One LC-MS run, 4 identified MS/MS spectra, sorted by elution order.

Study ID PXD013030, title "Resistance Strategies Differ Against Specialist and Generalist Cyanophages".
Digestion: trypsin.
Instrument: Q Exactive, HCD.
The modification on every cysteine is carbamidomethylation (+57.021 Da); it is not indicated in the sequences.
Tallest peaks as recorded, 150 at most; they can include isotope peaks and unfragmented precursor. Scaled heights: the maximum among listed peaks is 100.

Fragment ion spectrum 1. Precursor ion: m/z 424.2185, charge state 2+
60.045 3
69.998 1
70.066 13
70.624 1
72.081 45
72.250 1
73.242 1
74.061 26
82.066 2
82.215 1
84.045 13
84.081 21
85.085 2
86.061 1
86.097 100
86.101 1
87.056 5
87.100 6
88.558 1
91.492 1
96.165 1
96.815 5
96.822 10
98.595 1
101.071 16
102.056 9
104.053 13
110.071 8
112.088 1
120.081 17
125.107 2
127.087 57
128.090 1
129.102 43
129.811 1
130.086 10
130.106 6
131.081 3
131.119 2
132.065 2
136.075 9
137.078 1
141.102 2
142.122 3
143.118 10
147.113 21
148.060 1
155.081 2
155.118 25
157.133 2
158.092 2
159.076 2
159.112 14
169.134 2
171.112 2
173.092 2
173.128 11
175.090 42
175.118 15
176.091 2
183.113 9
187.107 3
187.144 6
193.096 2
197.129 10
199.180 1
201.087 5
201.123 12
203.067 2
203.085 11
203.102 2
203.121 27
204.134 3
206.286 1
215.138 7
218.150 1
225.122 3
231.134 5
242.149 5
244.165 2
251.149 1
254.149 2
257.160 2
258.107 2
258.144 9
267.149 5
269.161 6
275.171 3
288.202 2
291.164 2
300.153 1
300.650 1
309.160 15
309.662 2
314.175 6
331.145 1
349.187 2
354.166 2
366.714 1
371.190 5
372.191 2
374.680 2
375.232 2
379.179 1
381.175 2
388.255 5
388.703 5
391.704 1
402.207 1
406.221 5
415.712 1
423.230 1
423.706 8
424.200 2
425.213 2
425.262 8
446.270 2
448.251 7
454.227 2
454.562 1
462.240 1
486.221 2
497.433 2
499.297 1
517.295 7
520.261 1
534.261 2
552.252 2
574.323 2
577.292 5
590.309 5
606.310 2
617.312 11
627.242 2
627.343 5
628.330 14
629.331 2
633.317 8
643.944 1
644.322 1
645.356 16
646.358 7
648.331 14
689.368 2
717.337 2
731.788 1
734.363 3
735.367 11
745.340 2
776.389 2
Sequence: AMQELQK
Match probability: 0.99
Theoretical neutral mass: 846.4269 Da
Labelled peaks:
147.113,y1 +K
275.171,y2 +Q
388.255,y3 +L
517.295,y4 +E
645.356,y5 +Q
776.389,y6 +M
388.703,y6 2+
203.085,b2 +AM
331.145,b3 +Q
129.102,y1-H2O
130.086,y1-NH3
257.160,y2-H2O
258.144,y2-NH3
627.343,y5-H2O
628.330,y5-NH3
314.175,y5-H2O 2+
175.090,a2
415.712,precursor-NH3 2+
371.190,internal QEL
84.045,Imm-E-H2O
84.081,Imm-K-NH3
86.097,Imm-L/I
101.071,Imm-Q
102.056,Imm-E
104.053,Imm-M
85.085,Imm-K-NH3 M+1
87.100,Imm-L/I M+1
130.106,y1-H2O M+1
176.091,a2 M+1
372.191,internal QEL M+1
629.331,y5-NH3 M+1
646.358,y5 M+1

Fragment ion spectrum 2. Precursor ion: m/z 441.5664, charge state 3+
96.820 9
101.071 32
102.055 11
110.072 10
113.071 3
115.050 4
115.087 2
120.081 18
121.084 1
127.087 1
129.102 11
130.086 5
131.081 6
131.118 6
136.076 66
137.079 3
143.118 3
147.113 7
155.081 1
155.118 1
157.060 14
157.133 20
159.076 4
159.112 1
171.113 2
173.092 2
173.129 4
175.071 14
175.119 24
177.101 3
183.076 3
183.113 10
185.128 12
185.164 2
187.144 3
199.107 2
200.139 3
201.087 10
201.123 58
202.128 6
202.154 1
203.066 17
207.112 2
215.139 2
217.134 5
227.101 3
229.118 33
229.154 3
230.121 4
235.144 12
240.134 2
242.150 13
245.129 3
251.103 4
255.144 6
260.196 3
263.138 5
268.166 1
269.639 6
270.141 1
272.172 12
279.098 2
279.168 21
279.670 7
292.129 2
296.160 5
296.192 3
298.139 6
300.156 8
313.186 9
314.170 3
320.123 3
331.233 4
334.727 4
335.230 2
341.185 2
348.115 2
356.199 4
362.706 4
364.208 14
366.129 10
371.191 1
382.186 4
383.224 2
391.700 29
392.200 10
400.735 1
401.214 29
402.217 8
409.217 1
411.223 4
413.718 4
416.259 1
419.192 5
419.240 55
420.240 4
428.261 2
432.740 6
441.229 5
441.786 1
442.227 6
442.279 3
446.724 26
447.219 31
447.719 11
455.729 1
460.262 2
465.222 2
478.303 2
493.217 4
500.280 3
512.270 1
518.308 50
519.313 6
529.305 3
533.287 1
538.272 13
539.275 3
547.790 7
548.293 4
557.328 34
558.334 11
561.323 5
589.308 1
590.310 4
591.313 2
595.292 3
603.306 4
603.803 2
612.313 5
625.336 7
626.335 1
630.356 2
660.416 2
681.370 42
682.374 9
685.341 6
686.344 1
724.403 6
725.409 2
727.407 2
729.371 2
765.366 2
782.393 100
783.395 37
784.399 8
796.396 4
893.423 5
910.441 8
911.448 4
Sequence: VEALQPFHPER
Match probability: 0.98
Theoretical neutral mass: 1321.6779 Da
Labelled peaks:
175.119,y1 +R
401.214,y3 +PE
538.272,y4 +H
269.639,y4 2+
685.341,y5 +F
782.393,y6 +P
391.700,y6 2+
455.729,y7 2+ +Q
512.270,y8 2+ +L
547.790,y9 2+ +A
612.313,y10 2+ +E
229.118,b2 +VE
300.156,b3 +A
765.366,y6-NH3
893.423,y7-NH3
446.724,y7-H2O 2+
447.219,y7-NH3 2+
603.306,y10-H2O 2+
201.123,a2
296.160,internal EAL-H2O
313.186,internal ALQ
314.170,internal EAL
382.186,internal PFH
442.227,internal EALQ
101.071,Imm-Q
102.055,Imm-E
110.072,Imm-H
120.081,Imm-F
121.084,Imm-F M+1
202.128,a2 M+1
230.121,b2 M+1
270.141,y4 2+ M+1
392.200,y6 2+ M+1
402.217,y3 M+1
447.719,y7-NH3 2+ M+1
539.275,y4 M+1
548.293,y9 2+ M+1
603.803,y10-H2O 2+ M+1
686.344,y5 M+1
783.395,y6 M+1
784.399,y6 M+2

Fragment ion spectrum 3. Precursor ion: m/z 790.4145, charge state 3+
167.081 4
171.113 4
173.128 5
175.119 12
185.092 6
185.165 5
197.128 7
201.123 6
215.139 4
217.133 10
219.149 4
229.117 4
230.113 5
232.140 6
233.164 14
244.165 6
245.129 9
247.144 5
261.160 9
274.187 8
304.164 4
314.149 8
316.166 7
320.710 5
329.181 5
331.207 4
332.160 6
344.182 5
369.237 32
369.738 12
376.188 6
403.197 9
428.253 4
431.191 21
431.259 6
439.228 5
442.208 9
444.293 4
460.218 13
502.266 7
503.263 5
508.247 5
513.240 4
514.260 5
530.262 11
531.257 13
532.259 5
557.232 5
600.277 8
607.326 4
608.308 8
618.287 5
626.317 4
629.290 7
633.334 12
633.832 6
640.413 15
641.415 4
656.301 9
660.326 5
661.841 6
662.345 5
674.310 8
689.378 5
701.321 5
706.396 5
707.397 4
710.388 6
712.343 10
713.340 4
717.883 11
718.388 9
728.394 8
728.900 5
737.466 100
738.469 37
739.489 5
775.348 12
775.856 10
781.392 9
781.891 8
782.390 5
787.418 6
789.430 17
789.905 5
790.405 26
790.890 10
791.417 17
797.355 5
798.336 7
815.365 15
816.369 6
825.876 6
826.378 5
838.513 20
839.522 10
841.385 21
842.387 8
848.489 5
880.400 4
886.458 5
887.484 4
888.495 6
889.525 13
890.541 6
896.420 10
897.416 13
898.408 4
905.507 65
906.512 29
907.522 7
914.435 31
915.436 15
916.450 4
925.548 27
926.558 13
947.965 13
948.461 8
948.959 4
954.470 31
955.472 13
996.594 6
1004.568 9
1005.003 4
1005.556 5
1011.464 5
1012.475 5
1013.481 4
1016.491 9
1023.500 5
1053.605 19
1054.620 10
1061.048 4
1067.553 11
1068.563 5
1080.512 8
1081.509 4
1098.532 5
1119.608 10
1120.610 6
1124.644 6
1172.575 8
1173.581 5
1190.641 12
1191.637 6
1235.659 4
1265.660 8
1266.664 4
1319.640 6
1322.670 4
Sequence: WDGQTQVVPSFAGASTPPVIVGR
Match probability: 0.99
Theoretical neutral mass: 2368.2175 Da
Labelled peaks:
175.119,y1 +R
232.140,y2 +G
331.207,y3 +V
444.293,y4 +I
640.413,y6 +PV
320.710,y6 2+
737.466,y7 +P
369.237,y7 2+
838.513,y8 +T
925.548,y9 +S
996.594,y10 +A
1053.605,y11 +G
1124.644,y12 +A
728.394,y15 2+ +PSF
815.365,b7
914.435,b8 +V
1098.532,b10 +PS
797.355,b7-H2O
798.336,b7-NH3
896.420,b8-H2O
897.416,b8-NH3
1080.512,b10-H2O
314.149,internal PSF-H2O
329.181,internal TQV
332.160,internal PSF
403.197,internal PSFA
428.253,internal TQVV
460.218,internal PSFAG
531.257,internal PSFAGA
369.738,y7 2+ M+1
532.259,internal PSFAGA M+1
641.415,y6 M+1
728.900,y15 2+ M+1
738.469,y7 M+1
816.369,b7 M+1
839.522,y8 M+1
915.436,b8 M+1
926.558,y9 M+1
1081.509,b10-H2O M+1

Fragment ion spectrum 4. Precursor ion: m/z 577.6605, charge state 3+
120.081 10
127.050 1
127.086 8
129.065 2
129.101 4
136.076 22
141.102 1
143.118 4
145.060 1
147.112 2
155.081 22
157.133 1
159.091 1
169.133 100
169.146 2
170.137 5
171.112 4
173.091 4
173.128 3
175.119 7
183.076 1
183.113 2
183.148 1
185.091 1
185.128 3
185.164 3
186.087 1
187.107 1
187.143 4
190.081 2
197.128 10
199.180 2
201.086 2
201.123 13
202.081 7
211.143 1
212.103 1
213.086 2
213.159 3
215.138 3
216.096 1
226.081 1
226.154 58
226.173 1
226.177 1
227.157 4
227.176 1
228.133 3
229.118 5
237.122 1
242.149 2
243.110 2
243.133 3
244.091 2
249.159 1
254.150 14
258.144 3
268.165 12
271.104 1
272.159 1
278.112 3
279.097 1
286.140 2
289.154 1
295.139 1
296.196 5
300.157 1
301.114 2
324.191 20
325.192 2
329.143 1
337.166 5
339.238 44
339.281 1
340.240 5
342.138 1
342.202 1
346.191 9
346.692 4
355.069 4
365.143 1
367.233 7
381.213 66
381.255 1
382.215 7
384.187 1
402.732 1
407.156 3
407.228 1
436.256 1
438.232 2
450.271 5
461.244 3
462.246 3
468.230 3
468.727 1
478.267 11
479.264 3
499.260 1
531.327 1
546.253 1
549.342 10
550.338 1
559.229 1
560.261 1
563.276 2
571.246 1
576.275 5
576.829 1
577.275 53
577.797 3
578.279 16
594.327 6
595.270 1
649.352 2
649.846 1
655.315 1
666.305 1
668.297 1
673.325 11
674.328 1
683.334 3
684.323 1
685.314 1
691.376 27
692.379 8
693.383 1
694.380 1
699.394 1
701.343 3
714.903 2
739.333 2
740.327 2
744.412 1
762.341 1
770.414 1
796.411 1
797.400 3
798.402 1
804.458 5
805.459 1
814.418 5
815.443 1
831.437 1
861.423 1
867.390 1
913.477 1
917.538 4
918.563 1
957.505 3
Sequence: DILNSSAIILPGVGSFK
Match probability: 0.99
Theoretical neutral mass: 1729.9614 Da
Labelled peaks:
147.112,y1 +K
381.213,y3 +SF
438.232,y4 +G
594.327,y6 +GV
691.376,y7 +P
346.191,y7 2+
804.458,y8 +L
402.732,y8 2+
917.538,y9 +I
229.118,b2 +DI
342.202,b3 +L
701.343,b7
814.418,b8 +I
129.101,y1-H2O
289.154,y6-NH3 2+
450.271,y9-H2O 2+
324.191,b3-H2O
683.334,b7-H2O
684.323,b7-NH3
796.411,b8-H2O
797.400,b8-NH3
201.123,a2
254.150,internal PGV
268.165,internal LPG
272.159,internal SAI
367.233,internal LPGV
120.081,Imm-F
325.192,b3-H2O M+1
346.692,y7 2+ M+1
382.215,y3 M+1
692.379,y7 M+1
693.383,y7 M+2
798.402,b8-NH3 M+1
805.459,y8 M+1